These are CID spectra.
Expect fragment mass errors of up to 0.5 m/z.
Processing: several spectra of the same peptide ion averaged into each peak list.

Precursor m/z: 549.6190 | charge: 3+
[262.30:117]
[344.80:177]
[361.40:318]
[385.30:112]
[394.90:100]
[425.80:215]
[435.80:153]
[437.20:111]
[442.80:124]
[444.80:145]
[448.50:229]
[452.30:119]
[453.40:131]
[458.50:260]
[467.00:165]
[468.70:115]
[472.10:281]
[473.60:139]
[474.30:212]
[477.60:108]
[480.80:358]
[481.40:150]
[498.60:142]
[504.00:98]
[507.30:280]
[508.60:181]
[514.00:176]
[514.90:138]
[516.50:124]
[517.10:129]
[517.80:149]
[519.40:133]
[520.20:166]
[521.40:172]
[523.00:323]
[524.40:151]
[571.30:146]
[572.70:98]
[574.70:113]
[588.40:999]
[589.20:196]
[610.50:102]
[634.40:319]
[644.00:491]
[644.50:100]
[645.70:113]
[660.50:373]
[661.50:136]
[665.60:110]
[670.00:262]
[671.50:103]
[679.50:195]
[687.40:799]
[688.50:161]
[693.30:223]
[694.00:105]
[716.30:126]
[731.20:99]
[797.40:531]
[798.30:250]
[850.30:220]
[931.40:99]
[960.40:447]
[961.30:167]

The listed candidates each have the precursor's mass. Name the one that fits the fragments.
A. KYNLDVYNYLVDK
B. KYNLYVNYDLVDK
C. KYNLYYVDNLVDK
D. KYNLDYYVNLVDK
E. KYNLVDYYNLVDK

D

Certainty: near certain
Assigned peaks:
- 262.30: y(2)
- 361.40: y(3)
- 474.30: y(4)
- 588.40: y(5)
- 687.40: y(6)
- 425.80: y(7)++
- 507.30: y(8)++
- 519.40: b(4)
- 634.40: b(5)
- 797.40: b(6)
- 960.40: b(7)
- 480.80: b(7)++
- 644.00: b(10)++
- 693.30: b(11)++
- 688.50: y(6) isotope
- 798.30: b(6) isotope
- 961.30: b(7) isotope